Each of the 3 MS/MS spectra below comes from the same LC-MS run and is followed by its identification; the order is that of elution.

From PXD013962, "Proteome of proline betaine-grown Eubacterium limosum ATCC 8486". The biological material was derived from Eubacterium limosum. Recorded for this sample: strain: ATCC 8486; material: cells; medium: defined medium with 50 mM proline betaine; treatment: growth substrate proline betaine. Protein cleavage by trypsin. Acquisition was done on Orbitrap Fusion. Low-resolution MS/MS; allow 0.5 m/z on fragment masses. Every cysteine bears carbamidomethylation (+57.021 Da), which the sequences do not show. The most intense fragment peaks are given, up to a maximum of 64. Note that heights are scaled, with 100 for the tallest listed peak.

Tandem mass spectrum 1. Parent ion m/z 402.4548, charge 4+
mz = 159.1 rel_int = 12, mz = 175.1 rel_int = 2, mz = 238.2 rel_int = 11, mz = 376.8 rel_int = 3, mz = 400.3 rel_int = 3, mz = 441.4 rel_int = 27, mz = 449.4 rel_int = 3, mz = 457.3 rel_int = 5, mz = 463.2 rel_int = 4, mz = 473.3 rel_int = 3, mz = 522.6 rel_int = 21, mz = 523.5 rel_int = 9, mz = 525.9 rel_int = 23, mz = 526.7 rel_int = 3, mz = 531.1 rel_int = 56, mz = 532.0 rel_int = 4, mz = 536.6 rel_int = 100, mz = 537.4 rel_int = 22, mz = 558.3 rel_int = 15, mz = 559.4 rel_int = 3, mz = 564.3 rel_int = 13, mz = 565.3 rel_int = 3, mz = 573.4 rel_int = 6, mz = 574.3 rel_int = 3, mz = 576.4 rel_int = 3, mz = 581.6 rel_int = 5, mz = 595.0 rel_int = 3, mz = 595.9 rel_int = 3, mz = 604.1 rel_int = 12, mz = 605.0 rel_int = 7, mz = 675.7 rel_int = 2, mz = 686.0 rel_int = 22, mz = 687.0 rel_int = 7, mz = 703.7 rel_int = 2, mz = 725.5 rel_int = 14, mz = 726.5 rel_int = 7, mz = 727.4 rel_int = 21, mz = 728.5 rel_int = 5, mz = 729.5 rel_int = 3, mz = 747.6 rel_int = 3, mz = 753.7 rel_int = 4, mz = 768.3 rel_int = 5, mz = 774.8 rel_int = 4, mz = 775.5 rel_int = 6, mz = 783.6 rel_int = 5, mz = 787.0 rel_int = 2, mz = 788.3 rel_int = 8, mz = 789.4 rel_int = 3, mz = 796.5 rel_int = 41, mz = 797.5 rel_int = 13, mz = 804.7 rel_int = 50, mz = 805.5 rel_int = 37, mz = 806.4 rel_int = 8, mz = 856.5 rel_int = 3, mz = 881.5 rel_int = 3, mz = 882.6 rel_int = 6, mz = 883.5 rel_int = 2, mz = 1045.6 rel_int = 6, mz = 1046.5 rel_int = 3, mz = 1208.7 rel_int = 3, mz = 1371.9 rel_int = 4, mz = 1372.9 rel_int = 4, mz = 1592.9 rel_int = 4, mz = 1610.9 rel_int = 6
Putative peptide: GYKPTYEGHTGQIR (probable)
Mods: none
Error: +0.1 ppm
Share of listed intensity explained: 14%
Backbone bonds with an ion: 7 of 13
Residues whose order the peaks leave open: Y2-P4, G8-T10, G11-I13
Peak annotations:
mz = 159.1 rel_int = 12 ion = ?, mz = 175.1 rel_int = 2 ion = y1, mz = 238.2 rel_int = 11 ion = ?, mz = 376.8 rel_int = 3 ion = ?, mz = 400.3 rel_int = 3 ion = ?, mz = 441.4 rel_int = 27 ion = ?, mz = 449.4 rel_int = 3 ion = y8 2+, mz = 457.3 rel_int = 5 ion = ?, mz = 463.2 rel_int = 4 ion = ?, mz = 473.3 rel_int = 3 ion = y4, mz = 522.6 rel_int = 21 ion = y9-NH3 2+, mz = 523.5 rel_int = 9 ion = ?, mz = 525.9 rel_int = 23 ion = ?, mz = 526.7 rel_int = 3 ion = ?, mz = 531.1 rel_int = 56 ion = y9 2+, mz = 532.0 rel_int = 4 ion = ?, mz = 536.6 rel_int = 100 ion = ?, mz = 537.4 rel_int = 22 ion = ?, mz = 558.3 rel_int = 15 ion = ?, mz = 559.4 rel_int = 3 ion = ?, mz = 564.3 rel_int = 13 ion = ?, mz = 565.3 rel_int = 3 ion = ?, mz = 573.4 rel_int = 6 ion = ?, mz = 574.3 rel_int = 3 ion = ?, mz = 576.4 rel_int = 3 ion = ?, mz = 581.6 rel_int = 5 ion = y10 2+, mz = 595.0 rel_int = 3 ion = ?, mz = 595.9 rel_int = 3 ion = ?, mz = 604.1 rel_int = 12 ion = ?, mz = 605.0 rel_int = 7 ion = ?, mz = 675.7 rel_int = 2 ion = ?, mz = 686.0 rel_int = 22 ion = ?, mz = 687.0 rel_int = 7 ion = ?, mz = 703.7 rel_int = 2 ion = ?, mz = 725.5 rel_int = 14 ion = ?, mz = 726.5 rel_int = 7 ion = ?, mz = 727.4 rel_int = 21 ion = ?, mz = 728.5 rel_int = 5 ion = ?, mz = 729.5 rel_int = 3 ion = ?, mz = 747.6 rel_int = 3 ion = ?, mz = 753.7 rel_int = 4 ion = ?, mz = 768.3 rel_int = 5 ion = y7, mz = 774.8 rel_int = 4 ion = ?, mz = 775.5 rel_int = 6 ion = y13 2+, mz = 783.6 rel_int = 5 ion = ?, mz = 787.0 rel_int = 2 ion = ?, mz = 788.3 rel_int = 8 ion = ?, mz = 789.4 rel_int = 3 ion = ?, mz = 796.5 rel_int = 41 ion = ?, mz = 797.5 rel_int = 13 ion = ?, mz = 804.7 rel_int = 50 ion = ?, mz = 805.5 rel_int = 37 ion = ?, mz = 806.4 rel_int = 8 ion = ?, mz = 856.5 rel_int = 3 ion = ?, mz = 881.5 rel_int = 3 ion = ?, mz = 882.6 rel_int = 6 ion = ?, mz = 883.5 rel_int = 2 ion = ?, mz = 1045.6 rel_int = 6 ion = ?, mz = 1046.5 rel_int = 3 ion = ?, mz = 1208.7 rel_int = 3 ion = ?, mz = 1371.9 rel_int = 4 ion = ?, mz = 1372.9 rel_int = 4 ion = ?, mz = 1592.9 rel_int = 4 ion = ?, mz = 1610.9 rel_int = 6 ion = ?

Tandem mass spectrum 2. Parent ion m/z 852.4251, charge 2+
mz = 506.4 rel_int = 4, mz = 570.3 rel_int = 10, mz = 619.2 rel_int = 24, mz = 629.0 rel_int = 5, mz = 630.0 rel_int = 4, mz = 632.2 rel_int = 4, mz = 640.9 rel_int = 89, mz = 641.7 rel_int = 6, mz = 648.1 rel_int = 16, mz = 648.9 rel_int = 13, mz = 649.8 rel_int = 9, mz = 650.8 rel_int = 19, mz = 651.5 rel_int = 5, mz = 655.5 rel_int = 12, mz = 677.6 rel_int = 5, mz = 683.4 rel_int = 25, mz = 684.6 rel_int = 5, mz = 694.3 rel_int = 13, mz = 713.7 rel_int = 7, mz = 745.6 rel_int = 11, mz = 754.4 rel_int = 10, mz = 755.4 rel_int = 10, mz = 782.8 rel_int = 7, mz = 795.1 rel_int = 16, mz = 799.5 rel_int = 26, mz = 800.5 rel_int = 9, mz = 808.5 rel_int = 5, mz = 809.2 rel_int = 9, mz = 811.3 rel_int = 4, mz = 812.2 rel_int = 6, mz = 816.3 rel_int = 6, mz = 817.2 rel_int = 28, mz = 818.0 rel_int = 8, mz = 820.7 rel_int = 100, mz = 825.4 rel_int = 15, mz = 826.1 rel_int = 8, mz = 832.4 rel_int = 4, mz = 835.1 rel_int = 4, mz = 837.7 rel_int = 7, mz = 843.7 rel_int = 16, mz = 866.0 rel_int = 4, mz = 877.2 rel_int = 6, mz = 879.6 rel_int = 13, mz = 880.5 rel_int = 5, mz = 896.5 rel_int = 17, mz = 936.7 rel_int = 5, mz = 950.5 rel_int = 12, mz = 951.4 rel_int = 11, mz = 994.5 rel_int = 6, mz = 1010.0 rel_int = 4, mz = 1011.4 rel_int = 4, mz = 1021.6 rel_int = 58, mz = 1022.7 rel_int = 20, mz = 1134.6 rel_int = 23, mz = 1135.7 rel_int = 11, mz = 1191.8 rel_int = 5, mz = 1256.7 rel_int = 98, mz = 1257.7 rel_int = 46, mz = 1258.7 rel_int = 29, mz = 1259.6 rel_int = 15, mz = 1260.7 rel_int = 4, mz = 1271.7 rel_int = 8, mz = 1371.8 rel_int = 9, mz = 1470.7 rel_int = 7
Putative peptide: DVAM[Oxidation]HIAAANPTYVSK (secure)
Mods: oxidation on M4
Error: +0.5 ppm
Share of listed intensity explained: 32%
Backbone bonds with an ion: 11 of 15
Residues whose order the peaks leave open: A3-M4, P11-Y13, S15-K16
Peak annotations:
mz = 506.4 rel_int = 4 ion = ?, mz = 570.3 rel_int = 10 ion = b5, mz = 619.2 rel_int = 24 ion = ?, mz = 629.0 rel_int = 5 ion = ?, mz = 630.0 rel_int = 4 ion = ?, mz = 632.2 rel_int = 4 ion = ?, mz = 640.9 rel_int = 89 ion = ?, mz = 641.7 rel_int = 6 ion = ?, mz = 648.1 rel_int = 16 ion = ?, mz = 648.9 rel_int = 13 ion = ?, mz = 649.8 rel_int = 9 ion = ?, mz = 650.8 rel_int = 19 ion = ?, mz = 651.5 rel_int = 5 ion = ?, mz = 655.5 rel_int = 12 ion = a6, mz = 677.6 rel_int = 5 ion = ?, mz = 683.4 rel_int = 25 ion = b6, mz = 684.6 rel_int = 5 ion = b6 13C, mz = 694.3 rel_int = 13 ion = y6, mz = 713.7 rel_int = 7 ion = ?, mz = 745.6 rel_int = 11 ion = y14 2+, mz = 754.4 rel_int = 10 ion = b7, mz = 755.4 rel_int = 10 ion = ?, mz = 782.8 rel_int = 7 ion = ?, mz = 795.1 rel_int = 16 ion = y15 2+, mz = 799.5 rel_int = 26 ion = ?, mz = 800.5 rel_int = 9 ion = ?, mz = 808.5 rel_int = 5 ion = y7, mz = 809.2 rel_int = 9 ion = ?, mz = 811.3 rel_int = 4 ion = ?, mz = 812.2 rel_int = 6 ion = ?, mz = 816.3 rel_int = 6 ion = ?, mz = 817.2 rel_int = 28 ion = ?, mz = 818.0 rel_int = 8 ion = ?, mz = 820.7 rel_int = 100 ion = ?, mz = 825.4 rel_int = 15 ion = b8, mz = 826.1 rel_int = 8 ion = ?, mz = 832.4 rel_int = 4 ion = ?, mz = 835.1 rel_int = 4 ion = ?, mz = 837.7 rel_int = 7 ion = ?, mz = 843.7 rel_int = 16 ion = parent-H2O 2+, mz = 866.0 rel_int = 4 ion = ?, mz = 877.2 rel_int = 6 ion = ?, mz = 879.6 rel_int = 13 ion = y8, mz = 880.5 rel_int = 5 ion = y8 13C, mz = 896.5 rel_int = 17 ion = b9, mz = 936.7 rel_int = 5 ion = ?, mz = 950.5 rel_int = 12 ion = y9, mz = 951.4 rel_int = 11 ion = ?, mz = 994.5 rel_int = 6 ion = ?, mz = 1010.0 rel_int = 4 ion = ?, mz = 1011.4 rel_int = 4 ion = ?, mz = 1021.6 rel_int = 58 ion = y10, mz = 1022.7 rel_int = 20 ion = y10 13C, mz = 1134.6 rel_int = 23 ion = y11, mz = 1135.7 rel_int = 11 ion = y11 13C, mz = 1191.8 rel_int = 5 ion = b12-NH3, mz = 1256.7 rel_int = 98 ion = ?, mz = 1257.7 rel_int = 46 ion = ?, mz = 1258.7 rel_int = 29 ion = ?, mz = 1259.6 rel_int = 15 ion = ?, mz = 1260.7 rel_int = 4 ion = ?, mz = 1271.7 rel_int = 8 ion = y12, mz = 1371.8 rel_int = 9 ion = b13, mz = 1470.7 rel_int = 7 ion = b14

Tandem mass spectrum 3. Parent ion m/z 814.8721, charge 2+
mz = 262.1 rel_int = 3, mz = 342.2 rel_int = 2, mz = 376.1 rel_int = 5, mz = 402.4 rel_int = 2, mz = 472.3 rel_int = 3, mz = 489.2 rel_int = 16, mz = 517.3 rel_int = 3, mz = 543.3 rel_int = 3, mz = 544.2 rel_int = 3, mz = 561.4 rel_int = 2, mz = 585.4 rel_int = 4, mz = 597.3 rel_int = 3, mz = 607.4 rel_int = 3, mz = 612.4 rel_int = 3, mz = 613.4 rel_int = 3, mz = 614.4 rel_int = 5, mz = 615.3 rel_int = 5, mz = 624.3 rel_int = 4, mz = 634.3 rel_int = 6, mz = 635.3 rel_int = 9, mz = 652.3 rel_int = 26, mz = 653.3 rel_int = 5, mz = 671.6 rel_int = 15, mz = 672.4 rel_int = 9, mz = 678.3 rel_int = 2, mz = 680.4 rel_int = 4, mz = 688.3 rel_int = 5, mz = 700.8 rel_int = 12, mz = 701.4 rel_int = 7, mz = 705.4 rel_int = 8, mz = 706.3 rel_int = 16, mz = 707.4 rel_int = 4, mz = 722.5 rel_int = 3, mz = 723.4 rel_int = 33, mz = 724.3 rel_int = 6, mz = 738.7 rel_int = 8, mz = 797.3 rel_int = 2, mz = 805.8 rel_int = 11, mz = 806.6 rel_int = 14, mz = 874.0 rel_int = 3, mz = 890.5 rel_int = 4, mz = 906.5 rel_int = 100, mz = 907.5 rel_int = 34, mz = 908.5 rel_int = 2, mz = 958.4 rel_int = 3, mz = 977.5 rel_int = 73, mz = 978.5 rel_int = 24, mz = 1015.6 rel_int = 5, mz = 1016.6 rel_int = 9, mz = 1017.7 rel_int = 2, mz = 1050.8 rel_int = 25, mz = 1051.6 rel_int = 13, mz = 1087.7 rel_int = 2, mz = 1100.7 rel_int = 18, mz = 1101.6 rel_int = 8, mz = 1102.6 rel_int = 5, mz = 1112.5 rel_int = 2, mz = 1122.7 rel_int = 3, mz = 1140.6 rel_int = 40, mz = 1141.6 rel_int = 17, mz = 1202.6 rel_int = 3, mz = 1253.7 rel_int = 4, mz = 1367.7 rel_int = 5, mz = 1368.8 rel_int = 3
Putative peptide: CTNLYAPEYDGGIR (secure)
Mods: only the fixed ones
Error: -0.3 ppm
Share of listed intensity explained: 68%
Backbone bonds with an ion: 8 of 13
Residues whose order the peaks leave open: C1-T2, P7-E8, G11-R14
Peak annotations:
mz = 262.1 rel_int = 3 ion = b2, mz = 342.2 rel_int = 2 ion = ?, mz = 376.1 rel_int = 5 ion = b3, mz = 402.4 rel_int = 2 ion = y4, mz = 472.3 rel_int = 3 ion = b4-NH3, mz = 489.2 rel_int = 16 ion = b4, mz = 517.3 rel_int = 3 ion = y5, mz = 543.3 rel_int = 3 ion = ?, mz = 544.2 rel_int = 3 ion = ?, mz = 561.4 rel_int = 2 ion = ?, mz = 585.4 rel_int = 4 ion = ?, mz = 597.3 rel_int = 3 ion = ?, mz = 607.4 rel_int = 3 ion = ?, mz = 612.4 rel_int = 3 ion = ?, mz = 613.4 rel_int = 3 ion = ?, mz = 614.4 rel_int = 5 ion = ?, mz = 615.3 rel_int = 5 ion = ?, mz = 624.3 rel_int = 4 ion = a5, mz = 634.3 rel_int = 6 ion = b5-H2O, mz = 635.3 rel_int = 9 ion = b5-NH3, mz = 652.3 rel_int = 26 ion = b5, mz = 653.3 rel_int = 5 ion = b5 13C, mz = 671.6 rel_int = 15 ion = ?, mz = 672.4 rel_int = 9 ion = ?, mz = 678.3 rel_int = 2 ion = ?, mz = 680.4 rel_int = 4 ion = y6, mz = 688.3 rel_int = 5 ion = ?, mz = 700.8 rel_int = 12 ion = ?, mz = 701.4 rel_int = 7 ion = ?, mz = 705.4 rel_int = 8 ion = b6-H2O, mz = 706.3 rel_int = 16 ion = b6-NH3, mz = 707.4 rel_int = 4 ion = b6-NH3 13C, mz = 722.5 rel_int = 3 ion = ?, mz = 723.4 rel_int = 33 ion = b6, mz = 724.3 rel_int = 6 ion = b6 13C, mz = 738.7 rel_int = 8 ion = ?, mz = 797.3 rel_int = 2 ion = ?, mz = 805.8 rel_int = 11 ion = parent-H2O 2+, mz = 806.6 rel_int = 14 ion = ?, mz = 874.0 rel_int = 3 ion = ?, mz = 890.5 rel_int = 4 ion = ?, mz = 906.5 rel_int = 100 ion = y8, mz = 907.5 rel_int = 34 ion = y8 13C, mz = 908.5 rel_int = 2 ion = ?, mz = 958.4 rel_int = 3 ion = ?, mz = 977.5 rel_int = 73 ion = y9, mz = 978.5 rel_int = 24 ion = y9 13C, mz = 1015.6 rel_int = 5 ion = ?, mz = 1016.6 rel_int = 9 ion = ?, mz = 1017.7 rel_int = 2 ion = ?, mz = 1050.8 rel_int = 25 ion = ?, mz = 1051.6 rel_int = 13 ion = ?, mz = 1087.7 rel_int = 2 ion = ?, mz = 1100.7 rel_int = 18 ion = ?, mz = 1101.6 rel_int = 8 ion = ?, mz = 1102.6 rel_int = 5 ion = ?, mz = 1112.5 rel_int = 2 ion = b9, mz = 1122.7 rel_int = 3 ion = y10-H2O, mz = 1140.6 rel_int = 40 ion = y10, mz = 1141.6 rel_int = 17 ion = y10 13C, mz = 1202.6 rel_int = 3 ion = ?, mz = 1253.7 rel_int = 4 ion = y11, mz = 1367.7 rel_int = 5 ion = y12, mz = 1368.8 rel_int = 3 ion = y12 13C